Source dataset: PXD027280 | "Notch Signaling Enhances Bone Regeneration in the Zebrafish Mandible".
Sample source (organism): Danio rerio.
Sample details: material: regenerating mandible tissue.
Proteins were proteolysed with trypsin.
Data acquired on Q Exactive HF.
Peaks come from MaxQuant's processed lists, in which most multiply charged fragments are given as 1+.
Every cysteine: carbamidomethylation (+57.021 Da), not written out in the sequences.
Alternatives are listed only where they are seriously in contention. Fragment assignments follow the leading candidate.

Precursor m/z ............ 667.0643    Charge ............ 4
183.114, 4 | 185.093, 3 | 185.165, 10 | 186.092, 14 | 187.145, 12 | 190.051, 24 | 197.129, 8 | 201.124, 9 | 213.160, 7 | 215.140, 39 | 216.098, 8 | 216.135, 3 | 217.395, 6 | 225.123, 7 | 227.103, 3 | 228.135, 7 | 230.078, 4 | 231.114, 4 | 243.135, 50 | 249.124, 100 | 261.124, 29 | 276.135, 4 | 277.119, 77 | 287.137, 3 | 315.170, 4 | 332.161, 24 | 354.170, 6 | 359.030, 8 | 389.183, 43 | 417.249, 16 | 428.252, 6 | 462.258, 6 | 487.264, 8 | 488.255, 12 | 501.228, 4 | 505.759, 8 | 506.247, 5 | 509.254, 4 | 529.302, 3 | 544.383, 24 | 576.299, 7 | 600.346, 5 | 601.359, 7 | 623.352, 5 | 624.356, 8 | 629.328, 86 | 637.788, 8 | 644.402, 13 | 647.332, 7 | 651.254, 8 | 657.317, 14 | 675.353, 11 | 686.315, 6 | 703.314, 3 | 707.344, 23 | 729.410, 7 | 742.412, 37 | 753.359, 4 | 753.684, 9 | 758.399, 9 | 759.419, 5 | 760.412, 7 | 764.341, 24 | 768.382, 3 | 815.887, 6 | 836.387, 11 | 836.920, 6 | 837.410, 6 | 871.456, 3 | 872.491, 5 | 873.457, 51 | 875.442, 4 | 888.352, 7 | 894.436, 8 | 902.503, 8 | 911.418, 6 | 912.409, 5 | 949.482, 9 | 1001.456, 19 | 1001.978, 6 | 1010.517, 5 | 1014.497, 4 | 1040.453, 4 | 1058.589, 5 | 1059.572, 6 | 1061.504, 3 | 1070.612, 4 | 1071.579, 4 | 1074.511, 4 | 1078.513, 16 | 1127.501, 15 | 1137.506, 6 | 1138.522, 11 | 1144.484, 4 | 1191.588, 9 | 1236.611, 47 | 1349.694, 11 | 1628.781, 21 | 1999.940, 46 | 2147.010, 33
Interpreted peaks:
y3 +LER: 417.249
y5 +PD: 629.328
y5^2+: 315.170
y6 +L: 742.412
y7 +M: 873.457
y8 +H: 1010.517
y8^2+: 505.759
y10 +PE: 1236.611
y11 +L: 1349.694
y11^2+: 675.353
y12^2+ +W: 768.382
y13^2+ +H: 836.920
y14^2+ +D: 894.436
y16 +PD: 1999.940
y17 +F: 2147.010
y18^2+ +E: 1138.522
b2 +FE: 277.119
y2-17: 287.137
a2: 249.124
internal EI-28: 215.140
internal EI-18: 225.123
internal PE: 227.103
internal EI: 243.135
internal PDDHW: 651.254
internal PDDHWL: 764.341
Sequence: FEIEFPDDHWLPEHMLPDLER (99%)
Mods: none
Formula: C123H173N29O36S
Calculated mass: 2664.2319 Da
Error: -1.4 ppm
Bonds covered: 14 of 20
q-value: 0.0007
Protein match: DnaJ homolog subfamily A member 1 (dnaja, A0A8M9PNG1)
Residues: 323-343
Protein's organism: Danio rerio
Measured neutral mass: 2664.228 Da